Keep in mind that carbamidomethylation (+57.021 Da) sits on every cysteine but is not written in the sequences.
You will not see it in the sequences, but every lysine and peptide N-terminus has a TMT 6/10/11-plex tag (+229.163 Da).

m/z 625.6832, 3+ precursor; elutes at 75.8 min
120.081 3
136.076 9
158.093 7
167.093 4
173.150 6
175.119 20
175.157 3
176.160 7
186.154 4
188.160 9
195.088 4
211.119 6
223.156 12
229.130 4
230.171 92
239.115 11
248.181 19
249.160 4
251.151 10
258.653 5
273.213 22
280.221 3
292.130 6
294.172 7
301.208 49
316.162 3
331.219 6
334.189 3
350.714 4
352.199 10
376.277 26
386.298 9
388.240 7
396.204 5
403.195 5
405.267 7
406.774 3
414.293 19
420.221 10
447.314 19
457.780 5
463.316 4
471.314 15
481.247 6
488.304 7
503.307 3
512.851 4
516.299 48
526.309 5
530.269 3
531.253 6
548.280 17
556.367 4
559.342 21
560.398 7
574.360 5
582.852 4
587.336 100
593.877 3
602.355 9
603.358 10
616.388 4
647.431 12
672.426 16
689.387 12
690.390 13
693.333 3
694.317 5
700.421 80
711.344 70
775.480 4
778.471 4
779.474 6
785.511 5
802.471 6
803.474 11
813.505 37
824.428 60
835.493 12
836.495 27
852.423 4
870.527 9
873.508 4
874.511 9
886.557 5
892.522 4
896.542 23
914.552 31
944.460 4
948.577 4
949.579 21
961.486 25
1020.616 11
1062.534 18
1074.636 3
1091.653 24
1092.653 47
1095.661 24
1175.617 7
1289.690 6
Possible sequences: {"TGQALLTHLYQSSAR": "high"}
Explained intensity: 58% | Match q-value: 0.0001 | Taxon: Mus musculus | Order taken from the database: S12-A14
Peak annotations: 136.08 = Imm-Y; 158.09 = y1-NH3; 175.12 = y1; 211.12 = internal TH-CO; 223.16 = internal HL-CO; 229.13 = y2-NH3; 230.17 = whole tag; 239.12 = internal TH; 251.15 = internal HL; 292.13 = internal YQ; 316.16 = y3-NH3; 331.22 = b1; 334.19 = internal LTH-H2O; 352.20 = internal LTH; 388.24 = b2; 403.20 = y4-NH3; 420.22 = y4; 481.25 = y8^2; 488.30 = a3; 516.30 = b3; 526.31 = b8^2; 530.27 = y5-H2O; 531.25 = y5-NH3; 548.28 = y5; 559.34 = a4; 582.85 = b9^2; 587.34 = b4; 672.43 = a5; 693.33 = y6-H2O; 694.32 = y6-NH3; 700.42 = b5; 711.34 = y6; 785.51 = a6; 813.51 = b6; 824.43 = y7; 886.56 = a7; 896.54 = b7-H2O; 914.55 = b7; 944.46 = y8-NH3; 961.49 = y8; 1062.53 = y9; 1175.62 = y10
Apparently also in the isolation window: AIGMSLAK, 2+, precursor 624.89. Ions: 376.28 = y1; 414.29 = b2; 447.31 = y2; 471.31 = b3; 560.40 = y3; 602.36 = b4; 647.43 = y4; 689.39 = b5; 778.47 = y5; 802.47 = b6; 835.49 = y6; 873.51 = b7; 948.58 = y7

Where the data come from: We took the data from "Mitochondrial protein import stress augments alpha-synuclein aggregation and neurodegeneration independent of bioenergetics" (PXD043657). The analysed material came from Mus musculus. Proteolysis: trypsin. Data were collected on Orbitrap Fusion Lumos.